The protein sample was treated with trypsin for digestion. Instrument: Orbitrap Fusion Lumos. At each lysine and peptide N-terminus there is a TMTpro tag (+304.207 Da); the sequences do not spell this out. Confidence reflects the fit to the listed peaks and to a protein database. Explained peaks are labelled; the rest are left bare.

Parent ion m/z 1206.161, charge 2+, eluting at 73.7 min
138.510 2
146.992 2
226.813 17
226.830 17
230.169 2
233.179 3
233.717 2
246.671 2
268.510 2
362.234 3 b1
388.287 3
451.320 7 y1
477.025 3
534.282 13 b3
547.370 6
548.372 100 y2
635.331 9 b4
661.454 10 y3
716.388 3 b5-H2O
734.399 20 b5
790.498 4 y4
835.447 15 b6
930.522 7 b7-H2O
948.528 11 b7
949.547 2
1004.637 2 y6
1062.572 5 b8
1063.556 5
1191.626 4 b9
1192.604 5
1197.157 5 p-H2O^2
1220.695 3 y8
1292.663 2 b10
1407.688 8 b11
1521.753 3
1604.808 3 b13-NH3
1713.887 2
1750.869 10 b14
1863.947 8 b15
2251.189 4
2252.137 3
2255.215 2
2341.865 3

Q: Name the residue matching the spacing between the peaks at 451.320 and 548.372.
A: Between the peaks lies a gap of 97.052, matching proline (P), for which the residue mass is 97.053.

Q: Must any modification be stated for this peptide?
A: Yes, deamidation on Q14.

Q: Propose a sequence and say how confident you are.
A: GGDTVTLNETDLTQ[Deamidated]IPK (prob. 98%)

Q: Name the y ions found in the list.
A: y1, y2, y3, y4, y6 and y8.

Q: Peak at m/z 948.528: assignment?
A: m/z 948.528 is labelled b7, which refers to the first 7 residues (GGDTVTL), charge 1+.

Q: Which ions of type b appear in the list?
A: b1, b3, b4, b5, b6, b7, b8, b9, b10, b11, b14 and b15.